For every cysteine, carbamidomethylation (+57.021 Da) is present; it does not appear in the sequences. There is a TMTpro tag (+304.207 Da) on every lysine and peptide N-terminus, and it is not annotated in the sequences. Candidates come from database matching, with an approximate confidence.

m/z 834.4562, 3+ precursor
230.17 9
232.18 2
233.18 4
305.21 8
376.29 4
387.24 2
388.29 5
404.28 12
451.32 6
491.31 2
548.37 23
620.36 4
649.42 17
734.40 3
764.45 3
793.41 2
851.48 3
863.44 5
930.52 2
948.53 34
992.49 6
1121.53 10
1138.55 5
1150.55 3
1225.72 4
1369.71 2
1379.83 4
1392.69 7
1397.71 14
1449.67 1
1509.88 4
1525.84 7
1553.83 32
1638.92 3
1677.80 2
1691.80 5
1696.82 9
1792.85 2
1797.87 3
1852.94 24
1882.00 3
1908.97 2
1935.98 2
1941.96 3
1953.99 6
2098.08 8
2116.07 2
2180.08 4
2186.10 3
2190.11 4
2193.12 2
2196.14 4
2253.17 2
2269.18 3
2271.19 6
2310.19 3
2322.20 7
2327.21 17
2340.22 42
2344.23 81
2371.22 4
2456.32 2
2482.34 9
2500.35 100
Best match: VSENEEEKPSDTPK
Conf.: 99%
Formula: C89[13C]21H180N20[15N]6O38; Theoretical neutral mass: 2500.3478 Da; Backbone bonds with an ion: 13 of 13; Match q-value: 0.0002; Precursor neutral mass: 2500.347 Da; Order not fixed by the main ion series: none
Marked peaks:
230.17 9 unknown
232.18 2 unknown
233.18 4 unknown
305.21 8 whole tag
376.29 4 a1
387.24 2 unknown
388.29 5 unknown
404.28 12 b1
451.32 6 y1
491.31 2 b2
548.37 23 y2
620.36 4 b3
649.42 17 y3
734.40 3 b4
764.45 3 y4
793.41 2 unknown
851.48 3 y5
863.44 5 b5
930.52 2 y6-H2O
948.53 34 y6
992.49 6 b6
1121.53 10 b7
1138.55 5 unknown
1150.55 3 unknown
1225.72 4 unknown
1369.71 2 unknown
1379.83 4 unknown
1392.69 7 unknown
1397.71 14 unknown
1449.67 1 unknown
1509.88 4 y8
1525.84 7 a8
1553.83 32 b8
1638.92 3 y9
1677.80 2 unknown
1691.80 5 unknown
1696.82 9 unknown
1792.85 2 unknown
1797.87 3 unknown
1852.94 24 b11
1882.00 3 y11
1908.97 2 unknown
1935.98 2 b12-H2O
1941.96 3 unknown
1953.99 6 b12
2098.08 8 y13
2116.07 2 unknown
2180.08 4 unknown
2186.10 3 unknown
2190.11 4 unknown
2193.12 2 unknown
2196.14 4 unknown
2253.17 2 unknown
2269.18 3 unknown
2271.19 6 unknown
2310.19 3 unknown
2322.20 7 unknown
2327.21 17 unknown
2340.22 42 unknown
2344.23 81 unknown
2371.22 4 unknown
2456.32 2 unknown
2482.34 9 unknown
2500.35 100 unknown

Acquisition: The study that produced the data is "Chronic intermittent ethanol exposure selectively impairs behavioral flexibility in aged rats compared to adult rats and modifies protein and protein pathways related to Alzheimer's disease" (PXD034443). The analysed material came from Rattus norvegicus. The protease here was trypsin. Run on Q Exactive HF.